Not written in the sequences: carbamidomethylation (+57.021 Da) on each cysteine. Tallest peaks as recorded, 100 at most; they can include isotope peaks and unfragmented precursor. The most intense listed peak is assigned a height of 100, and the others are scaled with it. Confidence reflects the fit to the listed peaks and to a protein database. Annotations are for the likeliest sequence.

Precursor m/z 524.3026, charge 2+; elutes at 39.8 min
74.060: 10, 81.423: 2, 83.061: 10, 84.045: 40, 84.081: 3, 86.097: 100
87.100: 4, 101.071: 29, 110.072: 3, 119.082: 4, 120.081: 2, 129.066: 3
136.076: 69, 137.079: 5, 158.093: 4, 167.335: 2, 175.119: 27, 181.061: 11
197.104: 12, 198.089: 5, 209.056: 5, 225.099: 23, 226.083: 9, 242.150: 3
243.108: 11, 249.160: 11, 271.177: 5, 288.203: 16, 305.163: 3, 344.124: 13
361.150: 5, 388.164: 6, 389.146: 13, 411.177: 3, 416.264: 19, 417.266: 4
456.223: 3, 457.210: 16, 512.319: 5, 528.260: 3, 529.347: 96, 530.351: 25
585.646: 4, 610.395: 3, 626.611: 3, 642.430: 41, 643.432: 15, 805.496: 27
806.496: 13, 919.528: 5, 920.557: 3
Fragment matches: 84.05 = imm Q-NH3, 86.10 = imm L/I, 87.10 = imm L/I isotope, 101.07 = a1, 136.08 = imm Y, 137.08 = imm Y isotope, 158.09 = y1-NH3, 175.12 = y1, 225.10 = b2-H2O, 226.08 = b2-NH3, 242.15 = LQ internal, 243.11 = b2, 271.18 = y2-NH3, 288.20 = y2, 388.16 = b3-H2O, 389.15 = b3-NH3, 416.26 = y3, 417.27 = y3 isotope, 512.32 = y4-NH3, 529.35 = y4, 530.35 = y4 isotope, 642.43 = y5, 643.43 = y5 isotope, 805.50 = y6, 806.50 = y6 isotope, 919.53 = y7
Leading candidate: QNYILQIR (99%)
Calculated mass: 1046.5873 Da | Precursor error: +3.2 ppm | Bonds covered: 7 of 7 | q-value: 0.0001 | Protein: Glycine--tRNA ligase alpha subunit (glyQ, P56453) | Protein's organism: Helicobacter pylori | Observed mass: 1046.591 Da

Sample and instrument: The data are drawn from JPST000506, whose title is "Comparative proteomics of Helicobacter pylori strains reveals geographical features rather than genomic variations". Experimental condition: organism: Helicobacter pylori. Digestion: trypsin.